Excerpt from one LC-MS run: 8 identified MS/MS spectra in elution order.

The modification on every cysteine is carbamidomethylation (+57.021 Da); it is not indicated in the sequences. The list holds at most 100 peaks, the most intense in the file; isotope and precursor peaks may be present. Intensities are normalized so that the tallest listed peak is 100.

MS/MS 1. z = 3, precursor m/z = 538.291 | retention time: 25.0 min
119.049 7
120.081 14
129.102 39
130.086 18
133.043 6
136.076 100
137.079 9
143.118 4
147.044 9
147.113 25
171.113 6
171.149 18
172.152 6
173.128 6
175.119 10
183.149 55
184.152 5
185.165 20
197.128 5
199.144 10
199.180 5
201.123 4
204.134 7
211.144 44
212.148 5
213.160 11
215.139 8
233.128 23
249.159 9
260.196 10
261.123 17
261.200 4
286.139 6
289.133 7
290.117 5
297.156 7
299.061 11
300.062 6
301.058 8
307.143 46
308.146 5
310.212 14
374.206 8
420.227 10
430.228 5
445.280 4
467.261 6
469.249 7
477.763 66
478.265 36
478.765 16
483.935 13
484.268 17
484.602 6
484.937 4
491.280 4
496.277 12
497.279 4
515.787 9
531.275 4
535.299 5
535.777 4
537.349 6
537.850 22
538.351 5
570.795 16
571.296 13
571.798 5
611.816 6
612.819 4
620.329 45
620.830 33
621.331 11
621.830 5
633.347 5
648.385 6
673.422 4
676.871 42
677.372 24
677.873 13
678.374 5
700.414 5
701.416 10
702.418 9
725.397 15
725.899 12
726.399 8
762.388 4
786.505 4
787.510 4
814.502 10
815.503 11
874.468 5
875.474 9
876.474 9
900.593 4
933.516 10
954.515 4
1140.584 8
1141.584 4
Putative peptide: YPIYTIKNGIDTSK [0.90]
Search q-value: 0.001
Taxon: Aliivibrio salmonicida
Identified fragments:
129.102 y1-18
130.086 y1-17
136.076 Y immonium
137.079 Y immonium isotope
147.113 y1
233.128 a2
261.123 b2
286.139 GID internal
374.206 b3
483.935 y13(3+)
484.268 y13(3+) isotope
484.602 y13(3+) 2nd isotope
484.937 y13(3+) 3rd isotope
611.816 y11-17(2+)
620.329 y6
621.331 y6 isotope
676.871 y12(2+)
677.372 y12(2+) isotope
677.873 y12(2+) 2nd isotope
678.374 y12(2+) 3rd isotope
725.397 y13(2+)
725.899 y13(2+) isotope
726.399 y13(2+) 2nd isotope

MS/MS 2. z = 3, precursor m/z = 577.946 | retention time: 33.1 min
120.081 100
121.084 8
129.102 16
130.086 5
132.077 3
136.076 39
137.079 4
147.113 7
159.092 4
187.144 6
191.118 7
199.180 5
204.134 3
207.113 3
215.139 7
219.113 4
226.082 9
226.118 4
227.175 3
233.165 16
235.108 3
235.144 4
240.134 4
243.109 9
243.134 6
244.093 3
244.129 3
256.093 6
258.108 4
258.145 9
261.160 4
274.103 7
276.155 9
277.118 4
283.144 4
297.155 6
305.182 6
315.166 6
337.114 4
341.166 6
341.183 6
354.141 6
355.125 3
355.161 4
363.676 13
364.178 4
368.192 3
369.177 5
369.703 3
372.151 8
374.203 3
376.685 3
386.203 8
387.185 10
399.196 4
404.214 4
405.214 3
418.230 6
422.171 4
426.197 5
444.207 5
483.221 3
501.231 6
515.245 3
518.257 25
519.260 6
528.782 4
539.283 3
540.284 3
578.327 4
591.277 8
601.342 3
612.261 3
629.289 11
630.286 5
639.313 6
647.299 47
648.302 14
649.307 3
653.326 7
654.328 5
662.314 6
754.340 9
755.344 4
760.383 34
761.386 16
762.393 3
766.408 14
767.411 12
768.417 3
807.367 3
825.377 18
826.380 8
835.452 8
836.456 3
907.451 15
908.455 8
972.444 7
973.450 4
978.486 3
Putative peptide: ADKEFYAFLENQEK [0.99]
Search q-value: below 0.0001
Taxon: Aliivibrio salmonicida
Identified fragments:
120.081 F immonium
121.084 F immonium isotope
129.102 y1-18
130.086 y1-17
136.076 Y immonium
137.079 Y immonium isotope
147.113 y1
191.118 AF-28 internal
207.113 YA-28 internal
215.139 LE-28 internal
219.113 AF internal
226.082 EN-18 internal
233.165 FL-28 internal
235.108 YA internal
243.109 NQ internal
243.134 LE internal
244.093 EN internal
244.129 DK internal
258.108 QE internal
258.145 y2-18
261.160 FL internal
276.155 y2
277.118 EF internal
297.155 b3-18
315.166 b3
354.141 ENQ-18 internal
372.151 ENQ internal
386.203 y3-18
387.185 y3-17
404.214 y3
405.214 KEF internal
426.197 b4-18
444.207 b4
501.231 y4-17
518.257 y4
519.260 y4 isotope
591.277 b5
629.289 y5-18
630.286 y5-18 isotope
647.299 y5
648.302 y5 isotope
649.307 y5 2nd isotope
754.340 b6
755.344 b6 isotope
760.383 y6
761.386 y6 isotope
762.393 y6 2nd isotope
807.367 b7-18
825.377 b7
826.380 b7 isotope
907.451 y7
908.455 y7 isotope
972.444 b8
973.450 b8 isotope
978.486 y8
Looks chimeric with: GDTILNSFTGK, charge 2, m/z 576.80; its peaks: y2 204.134, b3 274.103, y3 305.182, y5 539.283, y6 653.326, y7 766.408

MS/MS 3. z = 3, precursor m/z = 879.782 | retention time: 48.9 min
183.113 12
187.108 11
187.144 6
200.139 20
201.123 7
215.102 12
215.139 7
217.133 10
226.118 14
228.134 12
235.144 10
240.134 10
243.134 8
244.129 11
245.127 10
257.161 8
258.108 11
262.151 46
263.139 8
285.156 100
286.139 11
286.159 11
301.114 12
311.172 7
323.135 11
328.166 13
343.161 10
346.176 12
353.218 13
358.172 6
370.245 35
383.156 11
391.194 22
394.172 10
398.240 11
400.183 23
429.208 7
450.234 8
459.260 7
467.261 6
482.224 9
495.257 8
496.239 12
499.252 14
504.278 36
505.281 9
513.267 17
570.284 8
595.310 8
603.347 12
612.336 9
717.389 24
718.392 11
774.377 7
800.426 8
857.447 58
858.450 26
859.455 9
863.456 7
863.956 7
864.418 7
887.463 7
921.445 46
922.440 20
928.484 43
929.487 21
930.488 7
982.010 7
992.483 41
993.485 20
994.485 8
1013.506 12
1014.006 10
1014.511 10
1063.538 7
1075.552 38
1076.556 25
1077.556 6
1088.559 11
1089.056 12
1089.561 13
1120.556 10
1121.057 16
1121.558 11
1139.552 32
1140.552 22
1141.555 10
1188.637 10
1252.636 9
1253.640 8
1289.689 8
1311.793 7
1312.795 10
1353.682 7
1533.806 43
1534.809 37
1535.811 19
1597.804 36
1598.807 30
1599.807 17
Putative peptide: IGNIDVANDKPFTLFAGM[+15.9949]NVLESR [0.99]
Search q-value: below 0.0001
Taxon: Aliivibrio salmonicida
Identified fragments:
187.108 DV-28 internal
187.144 TL-28 internal
200.139 NI-28 internal
215.102 DV internal
215.139 TL internal
228.134 NI internal
243.134 LE internal
244.129 y4-17(2+)
245.127 y2-17
257.161 a3
262.151 y2
285.156 b3
286.139 DVA internal
286.159 b3 isotope
301.114 AND internal
328.166 PFT-18 internal
343.161 NID internal
346.176 PFT internal
358.172 NDK internal
370.245 a4
391.194 y3
398.240 b4
400.183 GNID internal
429.208 ANDK internal
459.260 PFTL internal
495.257 b5-18
496.239 b5-17
504.278 y4
505.281 y4 isotope
513.267 b5
570.284 y10(2+)
595.310 b6-17
603.347 y5
612.336 b6
717.389 y6
718.392 y6 isotope
800.426 y7-64
857.447 y8-64
858.450 precursor-64(3+)
863.456 y15(2+)
863.956 y15(2+) isotope
864.418 y7
887.463 b17(2+)
921.445 y8
922.440 y8 isotope
928.484 y9-64
929.487 y9-64 isotope
930.488 y9-64 2nd isotope
992.483 y9
993.485 y9 isotope
994.485 y9 2nd isotope
1013.506 y18(2+)
1014.006 y18(2+) isotope
1014.511 y18(2+) 2nd isotope
1075.552 y10-64
1076.556 y10-64 isotope
1077.556 y10-64 2nd isotope
1088.559 y20-64(2+)
1089.056 y20-64(2+) isotope
1089.561 y20-64(2+) 2nd isotope
1120.556 y20(2+)
1121.057 y20(2+) isotope
1121.558 y20(2+) 2nd isotope
1139.552 y10
1140.552 y10 isotope
1141.555 y10 2nd isotope
1188.637 y11-64
1252.636 y11
1253.640 y11 isotope
1289.689 y12-64
1353.682 y12
1533.806 y14-64
1534.809 y14-64 isotope
1535.811 y14-64 2nd isotope
1597.804 y14
1598.807 y14 isotope
1599.807 y14 2nd isotope

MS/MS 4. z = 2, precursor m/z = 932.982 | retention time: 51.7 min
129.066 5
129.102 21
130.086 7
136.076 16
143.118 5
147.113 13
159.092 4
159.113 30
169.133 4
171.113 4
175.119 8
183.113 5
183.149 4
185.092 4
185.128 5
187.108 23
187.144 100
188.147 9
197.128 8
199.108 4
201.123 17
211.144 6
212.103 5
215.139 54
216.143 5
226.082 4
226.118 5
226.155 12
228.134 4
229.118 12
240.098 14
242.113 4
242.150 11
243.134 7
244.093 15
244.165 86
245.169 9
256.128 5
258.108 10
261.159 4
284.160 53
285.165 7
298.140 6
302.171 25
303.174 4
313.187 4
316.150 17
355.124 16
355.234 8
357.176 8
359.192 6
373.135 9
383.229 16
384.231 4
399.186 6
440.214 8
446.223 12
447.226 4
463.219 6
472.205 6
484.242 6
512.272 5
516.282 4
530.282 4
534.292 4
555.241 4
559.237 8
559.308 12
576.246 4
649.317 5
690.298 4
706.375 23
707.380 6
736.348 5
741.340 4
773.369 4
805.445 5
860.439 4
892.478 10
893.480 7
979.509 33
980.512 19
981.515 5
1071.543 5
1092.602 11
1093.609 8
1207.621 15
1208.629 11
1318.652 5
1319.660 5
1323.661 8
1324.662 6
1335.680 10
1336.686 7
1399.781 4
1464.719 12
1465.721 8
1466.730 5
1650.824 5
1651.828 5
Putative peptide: TISVEQDISSVFLSDPK [0.99]
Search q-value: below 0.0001
Taxon: Aliivibrio salmonicida
Identified fragments:
129.102 y1-18
130.086 y1-17
147.113 y1
159.113 SV-28 internal
183.113 IS-18 internal
187.108 SV internal
187.144 a2
188.147 a2 isotope
197.128 b2-18
201.123 IS internal
215.139 b2
216.143 b2 isotope
226.155 y2-18
229.118 VE internal
240.098 EQ-18 internal
244.093 QD internal
244.165 y2
245.169 y2 isotope
258.108 EQ internal
261.159 FL internal
284.160 b3-18
285.165 b3-18 isotope
298.140 SVE-18 internal
302.171 b3
303.174 b3 isotope
316.150 SVE internal
355.124 EQD-18 internal
357.176 VEQ internal
359.192 y3
373.135 EQD internal
383.229 b4-18
384.231 b4-18 isotope
446.223 y4
447.226 y4 isotope
463.219 FLSD internal
472.205 VEQD internal
512.272 b5-18
530.282 b5
559.308 y5
706.375 y6
707.380 y6 isotope
773.369 b7
805.445 y7
892.478 y8
893.480 y8 isotope
979.509 y9
980.512 y9 isotope
981.515 y9 2nd isotope
1092.602 y10
1093.609 y10 isotope
1207.621 y11
1208.629 y11 isotope
1318.652 y12-17
1319.660 y12-17 isotope
1335.680 y12
1336.686 y12 isotope
1464.719 y13
1465.721 y13 isotope
1466.730 y13 2nd isotope
1650.824 y15
1651.828 y15 isotope

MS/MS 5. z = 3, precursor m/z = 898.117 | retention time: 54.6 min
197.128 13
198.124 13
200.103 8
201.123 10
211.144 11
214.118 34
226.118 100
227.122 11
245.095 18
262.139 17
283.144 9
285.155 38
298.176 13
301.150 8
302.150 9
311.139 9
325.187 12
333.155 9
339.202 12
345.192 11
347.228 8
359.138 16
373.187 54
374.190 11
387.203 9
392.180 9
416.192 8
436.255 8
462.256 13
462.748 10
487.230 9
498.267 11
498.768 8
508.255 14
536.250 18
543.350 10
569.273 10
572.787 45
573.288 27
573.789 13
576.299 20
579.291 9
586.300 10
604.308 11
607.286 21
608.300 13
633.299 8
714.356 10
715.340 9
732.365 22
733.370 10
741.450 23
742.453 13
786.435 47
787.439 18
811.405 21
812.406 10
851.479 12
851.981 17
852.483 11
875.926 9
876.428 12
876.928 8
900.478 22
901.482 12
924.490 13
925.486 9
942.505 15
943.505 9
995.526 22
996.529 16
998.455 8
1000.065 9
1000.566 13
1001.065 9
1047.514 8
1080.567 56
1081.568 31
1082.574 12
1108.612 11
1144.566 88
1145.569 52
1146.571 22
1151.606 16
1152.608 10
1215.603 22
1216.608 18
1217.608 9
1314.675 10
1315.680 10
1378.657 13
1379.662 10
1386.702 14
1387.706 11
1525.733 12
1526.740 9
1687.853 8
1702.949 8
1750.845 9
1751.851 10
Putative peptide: VNAFTAQPIPQFYAPM[+15.9949]NPLNSLDK [0.99]
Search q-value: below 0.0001
Taxon: Aliivibrio salmonicida
Identified fragments:
214.118 b2
262.139 y2
285.155 b3
301.150 TAQ internal
325.187 NPL internal
333.155 NAF internal
339.202 QPI internal
345.192 y6(2+)
359.138 PM[+15.9949]N internal
373.187 PQF internal
374.190 PQF internal isotope
436.255 QPIP internal
462.256 y4
536.250 PQFY internal
569.273 PM[+15.9949]NPL internal
572.787 y10(2+)
573.288 y10(2+) isotope
573.789 y10(2+) 2nd isotope
576.299 y5
586.300 b6-18
604.308 b6
607.286 PQFYA internal
608.300 y11(2+)
714.356 b7-18
715.340 b7-17
732.365 b7
733.370 b7 isotope
786.435 y7
787.439 y7 isotope
811.405 b8-18
812.406 b8-18 isotope
875.926 y15(2+)
876.428 y15(2+) isotope
876.928 y15(2+) 2nd isotope
900.478 y8
901.482 y8 isotope
924.490 b9-18
925.486 b9-18 isotope
942.505 b9
943.505 b9 isotope
1047.514 y9
1080.567 y10-64
1081.568 y10-64 isotope
1082.574 y10-64 2nd isotope
1144.566 y10
1145.569 y10 isotope
1146.571 y10 2nd isotope
1151.606 y11-64
1152.608 y11-64 isotope
1215.603 y11
1216.608 y11 isotope
1217.608 y11 2nd isotope
1314.675 b12
1315.680 b12 isotope
1378.657 y12
1379.662 y12 isotope
1525.733 y13
1526.740 y13 isotope
1750.845 y15
1751.851 y15 isotope

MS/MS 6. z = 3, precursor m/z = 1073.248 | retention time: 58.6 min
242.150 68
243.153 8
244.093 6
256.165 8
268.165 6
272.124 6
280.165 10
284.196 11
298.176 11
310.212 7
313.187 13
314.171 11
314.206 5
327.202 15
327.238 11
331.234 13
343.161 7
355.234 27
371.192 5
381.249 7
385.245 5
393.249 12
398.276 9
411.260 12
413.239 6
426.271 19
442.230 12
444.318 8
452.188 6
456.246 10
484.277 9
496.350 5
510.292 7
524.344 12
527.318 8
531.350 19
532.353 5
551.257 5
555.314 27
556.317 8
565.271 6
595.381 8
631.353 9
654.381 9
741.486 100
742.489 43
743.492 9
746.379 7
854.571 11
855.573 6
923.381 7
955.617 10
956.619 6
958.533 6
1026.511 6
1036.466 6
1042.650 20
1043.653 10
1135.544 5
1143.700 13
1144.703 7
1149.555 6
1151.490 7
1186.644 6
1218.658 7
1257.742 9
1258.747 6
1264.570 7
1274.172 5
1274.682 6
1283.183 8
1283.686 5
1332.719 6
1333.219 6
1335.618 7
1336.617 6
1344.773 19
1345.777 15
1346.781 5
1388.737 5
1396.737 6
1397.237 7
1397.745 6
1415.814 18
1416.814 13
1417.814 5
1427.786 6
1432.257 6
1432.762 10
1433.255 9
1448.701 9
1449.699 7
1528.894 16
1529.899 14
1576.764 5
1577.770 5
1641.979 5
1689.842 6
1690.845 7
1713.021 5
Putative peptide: AAVLAEVENEVNEHAILASNTSTIPISLLAK [0.99]
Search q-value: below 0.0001
Taxon: Aliivibrio salmonicida
Identified fragments:
242.150 b3
243.153 b3 isotope
244.093 EN internal
280.165 PIS-18 internal
284.196 AVL internal
298.176 PIS internal
314.171 LAE internal
314.206 y3-17
327.238 a4
331.234 y3
343.161 VEN internal
355.234 b4
385.245 ILAS internal
398.276 a5
411.260 IPIS internal
413.239 VLAE internal
426.271 b5
444.318 y4
452.188 NEHA internal
524.344 PISLL internal
527.318 a6
531.350 y5
532.353 y5 isotope
555.314 b6
556.317 b6 isotope
595.381 PISLLA internal
654.381 b7
741.486 y7
742.489 y7 isotope
743.492 y7 2nd isotope
854.571 y8
855.573 y8 isotope
955.617 y9
956.619 y9 isotope
1026.511 b10
1042.650 y10
1043.653 y10 isotope
1143.700 y11
1144.703 y11 isotope
1257.742 y12
1258.747 y12 isotope
1274.172 y24-17(2+)
1274.682 y24-17(2+) isotope
1344.773 y13
1345.777 y13 isotope
1346.781 y13 2nd isotope
1396.737 y26(2+)
1397.237 y26(2+) isotope
1397.745 y26(2+) 2nd isotope
1415.814 y14
1416.814 y14 isotope
1417.814 y14 2nd isotope
1432.257 y27(2+)
1432.762 y27(2+) isotope
1433.255 y27(2+) 2nd isotope
1528.894 y15
1529.899 y15 isotope
1576.764 b15
1577.770 b15 isotope
1641.979 y16
1689.842 b16
1690.845 b16 isotope
1713.021 y17

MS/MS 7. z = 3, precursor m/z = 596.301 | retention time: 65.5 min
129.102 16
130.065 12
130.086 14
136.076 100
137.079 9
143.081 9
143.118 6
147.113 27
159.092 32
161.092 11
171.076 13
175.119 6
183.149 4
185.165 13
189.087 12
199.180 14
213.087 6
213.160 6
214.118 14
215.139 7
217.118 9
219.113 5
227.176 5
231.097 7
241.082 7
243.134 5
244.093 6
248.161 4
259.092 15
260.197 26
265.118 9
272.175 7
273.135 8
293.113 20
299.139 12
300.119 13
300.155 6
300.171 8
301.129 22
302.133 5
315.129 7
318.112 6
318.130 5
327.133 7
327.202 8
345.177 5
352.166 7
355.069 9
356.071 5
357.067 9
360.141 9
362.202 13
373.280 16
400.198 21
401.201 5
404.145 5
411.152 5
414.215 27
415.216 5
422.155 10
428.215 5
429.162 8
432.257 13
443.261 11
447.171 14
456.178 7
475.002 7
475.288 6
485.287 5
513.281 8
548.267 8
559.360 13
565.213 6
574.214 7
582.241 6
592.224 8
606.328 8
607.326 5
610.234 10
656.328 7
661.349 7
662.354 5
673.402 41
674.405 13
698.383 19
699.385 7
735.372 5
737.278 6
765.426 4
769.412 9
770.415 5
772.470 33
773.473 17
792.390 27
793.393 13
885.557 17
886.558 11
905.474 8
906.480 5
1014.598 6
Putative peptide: STEEYYELVNWLLK [0.99]
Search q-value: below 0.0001
Taxon: Aliivibrio salmonicida
Identified fragments:
129.102 y1-18
130.086 y1-17
136.076 Y immonium
137.079 Y immonium isotope
147.113 y1
159.092 W immonium
161.092 a2
171.076 b2-18
189.087 b2
260.197 y2
300.119 b3-18
318.130 b3
327.202 LVN internal
360.141 TEE internal
373.280 y3
400.198 VNW internal
401.201 VNW internal isotope
404.145 EEY-18 internal
414.215 NWL internal
415.216 NWL internal isotope
422.155 EEY internal
429.162 b4-18
447.171 b4
456.178 EYY internal
513.281 LVNW internal
559.360 y4
582.241 a5
592.224 b5-18
610.234 b5
673.402 y5
674.405 y5 isotope
772.470 y6
773.473 y6 isotope
885.557 y7
886.558 y7 isotope
1014.598 y8

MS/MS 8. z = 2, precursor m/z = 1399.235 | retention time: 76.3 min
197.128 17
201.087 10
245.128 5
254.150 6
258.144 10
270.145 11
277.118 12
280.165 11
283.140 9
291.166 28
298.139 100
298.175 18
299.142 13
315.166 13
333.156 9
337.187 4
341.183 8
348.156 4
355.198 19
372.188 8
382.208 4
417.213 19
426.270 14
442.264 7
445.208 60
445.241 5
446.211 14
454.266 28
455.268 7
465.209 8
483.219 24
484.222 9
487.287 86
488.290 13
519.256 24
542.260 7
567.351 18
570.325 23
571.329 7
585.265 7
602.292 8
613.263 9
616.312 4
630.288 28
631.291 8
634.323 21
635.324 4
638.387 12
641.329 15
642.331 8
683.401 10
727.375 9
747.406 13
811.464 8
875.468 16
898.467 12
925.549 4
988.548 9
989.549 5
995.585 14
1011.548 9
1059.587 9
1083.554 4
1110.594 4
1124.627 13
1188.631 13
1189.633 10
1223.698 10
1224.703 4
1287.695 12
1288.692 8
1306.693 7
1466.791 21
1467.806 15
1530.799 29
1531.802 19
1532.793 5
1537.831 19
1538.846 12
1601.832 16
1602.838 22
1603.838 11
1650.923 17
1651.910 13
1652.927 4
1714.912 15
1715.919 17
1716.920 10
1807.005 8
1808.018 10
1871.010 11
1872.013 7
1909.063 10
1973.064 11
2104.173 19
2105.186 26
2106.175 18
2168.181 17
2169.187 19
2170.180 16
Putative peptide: GQPAEFPVTGVIAGWVEALQLM[+15.9949]PVGSK [0.99]
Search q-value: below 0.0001
Taxon: Aliivibrio salmonicida
Identified fragments:
254.150 PVG internal
258.144 VTG internal
280.165 PVT-18 internal
283.140 b3
291.166 y3
298.139 PAE internal
298.175 PVT internal
299.142 PAE internal isotope
341.183 PVGS internal
348.156 AEF internal
355.198 PVTG internal
426.270 ALQL internal
445.208 PAEF internal
445.241 FPVT internal
446.211 PAEF internal isotope
454.266 PVTGV internal
455.268 PVTGV internal isotope
465.209 b5-18
483.219 b5
484.222 b5 isotope
487.287 y5
488.290 y5 isotope
542.260 PAEFP internal
567.351 PVTGVI internal
570.325 y6-64
571.329 y6-64 isotope
602.292 a6
613.263 b6-17
616.312 y6-18
630.288 b6
631.291 b6 isotope
634.323 y6
635.324 y6 isotope
641.329 PAEFPV internal
642.331 PAEFPV internal isotope
747.406 y7
811.464 y8-64
875.468 y8
988.548 y9
989.549 y9 isotope
995.585 y10-64
1059.587 y10
1083.554 b11
1124.627 y11-64
1188.631 y11
1189.633 y11 isotope
1223.698 y12-64
1224.703 y12-64 isotope
1287.695 y12
1288.692 y12 isotope
1306.693 y25(2+)
1466.791 y14-64
1467.806 y14-64 isotope
1530.799 y14
1531.802 y14 isotope
1532.793 y14 2nd isotope
1537.831 y15-64
1538.846 y15-64 isotope
1601.832 y15
1602.838 y15 isotope
1603.838 y15 2nd isotope
1650.923 y16-64
1714.912 y16
1715.919 y16 isotope
1716.920 y16 2nd isotope
1807.005 y18-64
1808.018 y18-64 isotope
1871.010 y18
1872.013 y18 isotope
2104.173 y21-64
2105.186 y21-64 isotope
2106.175 y21-64 2nd isotope
2168.181 y21
2169.187 y21 isotope
2170.180 y21 2nd isotope

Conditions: The sample analysed here came from Aliivibrio salmonicida LFI1238. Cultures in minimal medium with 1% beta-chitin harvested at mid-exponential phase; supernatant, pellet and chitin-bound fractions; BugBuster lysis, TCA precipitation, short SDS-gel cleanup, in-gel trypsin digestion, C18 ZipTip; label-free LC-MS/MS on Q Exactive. Recorded for this sample: strain: LFI1238; medium: minimal medium with 1% beta-chitin as sole carbon source; time: mid-exponential phase. Proteolysis was carried out with trypsin. MS/MS on Q Exactive, fragmentation by HCD.